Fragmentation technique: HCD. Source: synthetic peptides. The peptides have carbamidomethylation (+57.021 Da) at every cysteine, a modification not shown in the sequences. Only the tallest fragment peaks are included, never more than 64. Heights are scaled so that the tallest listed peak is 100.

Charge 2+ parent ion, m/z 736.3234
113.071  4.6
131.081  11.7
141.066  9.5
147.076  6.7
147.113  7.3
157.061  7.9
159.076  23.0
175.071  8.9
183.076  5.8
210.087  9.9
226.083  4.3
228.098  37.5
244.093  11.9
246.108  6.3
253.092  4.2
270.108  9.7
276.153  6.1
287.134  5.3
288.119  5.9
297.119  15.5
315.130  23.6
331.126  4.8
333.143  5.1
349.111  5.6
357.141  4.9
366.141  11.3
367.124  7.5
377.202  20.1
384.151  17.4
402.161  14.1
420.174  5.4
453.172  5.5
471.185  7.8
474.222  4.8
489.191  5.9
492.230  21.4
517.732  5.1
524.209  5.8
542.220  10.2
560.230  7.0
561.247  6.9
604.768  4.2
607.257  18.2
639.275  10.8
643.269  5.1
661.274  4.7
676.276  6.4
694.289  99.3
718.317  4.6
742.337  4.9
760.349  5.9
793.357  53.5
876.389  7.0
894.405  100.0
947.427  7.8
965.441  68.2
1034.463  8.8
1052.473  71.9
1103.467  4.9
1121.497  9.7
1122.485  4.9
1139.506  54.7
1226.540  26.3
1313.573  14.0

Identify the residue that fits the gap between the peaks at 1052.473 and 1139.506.
The residue mass of serine (S) is 87.032, which matches the gap of 87.033.

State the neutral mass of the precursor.
M = (m/z − 1.00728) × 2 = 1470.632 Da.

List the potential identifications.
GTSSSSATVSDDTEK (confidence 99%)

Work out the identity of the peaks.
y1 = 147.113; y2 = 276.153; y3 = 377.202; y4 = 492.230; y5 = 607.257; y6 = 694.289; y7 = 793.357; y8 = 894.405; y9 = 965.441; y10 = 1052.473; y11 = 1139.506; y12 = 1226.540; y13 = 1313.573; b2 = 159.076; b3 = 246.108; b4 = 333.143; b5 = 420.174; y4-18 = 474.222; y6-18 = 676.276; y8-18 = 876.389; y9-18 = 947.427; y10-18 = 1034.463; y10-18(2+) = 517.732; y11-18 = 1121.497; y11-17 = 1122.485; y11-18(2+) = 561.247; y12-18(2+) = 604.768; b2-18 = 141.066; b3-18 = 228.098; b4-18 = 315.130; b5-18 = 402.161; b6-18 = 489.191; b7-18 = 560.230; b8-18 = 661.274; b9-18 = 760.349; a2 = 131.081; SS-28 internal = 147.076; SS-18 internal = 157.061; SS internal = 175.071

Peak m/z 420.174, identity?
The peak at m/z 420.174 comes from b5, that is, the first 5 residues (GTSSS), charge 1+.

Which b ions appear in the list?
b2, b3, b4 and b5.

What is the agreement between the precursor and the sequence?
The computed m/z is 736.3234; the error is therefore 0.0 ppm.